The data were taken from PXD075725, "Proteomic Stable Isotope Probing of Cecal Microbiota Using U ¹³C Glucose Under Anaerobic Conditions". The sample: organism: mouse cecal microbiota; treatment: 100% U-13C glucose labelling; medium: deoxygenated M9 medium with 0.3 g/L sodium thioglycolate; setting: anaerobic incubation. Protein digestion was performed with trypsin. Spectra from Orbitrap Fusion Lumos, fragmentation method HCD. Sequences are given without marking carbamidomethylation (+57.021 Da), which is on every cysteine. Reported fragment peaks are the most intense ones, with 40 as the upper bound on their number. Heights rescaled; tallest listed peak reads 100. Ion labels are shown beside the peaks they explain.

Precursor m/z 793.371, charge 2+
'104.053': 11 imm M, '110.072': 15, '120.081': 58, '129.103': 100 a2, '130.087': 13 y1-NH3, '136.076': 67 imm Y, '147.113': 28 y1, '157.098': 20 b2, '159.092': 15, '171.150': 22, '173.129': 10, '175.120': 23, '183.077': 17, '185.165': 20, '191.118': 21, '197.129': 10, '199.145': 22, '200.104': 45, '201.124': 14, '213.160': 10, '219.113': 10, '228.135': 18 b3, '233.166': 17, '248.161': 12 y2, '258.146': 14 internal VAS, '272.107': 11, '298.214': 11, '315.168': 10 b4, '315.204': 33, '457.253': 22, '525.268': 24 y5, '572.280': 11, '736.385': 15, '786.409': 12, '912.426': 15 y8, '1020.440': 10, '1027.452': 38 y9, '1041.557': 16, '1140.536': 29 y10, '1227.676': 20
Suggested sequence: GVASMIDNCLGGYTK (prob. 99%)
Chemical formula: C66H108N18O23S2
Explained intensity: 45%
Bonds covered: 9 of 14
Measured neutral mass: 1584.727 Da
Residues whose order the peaks leave open: G1-V2, N8-L10, G11-Y13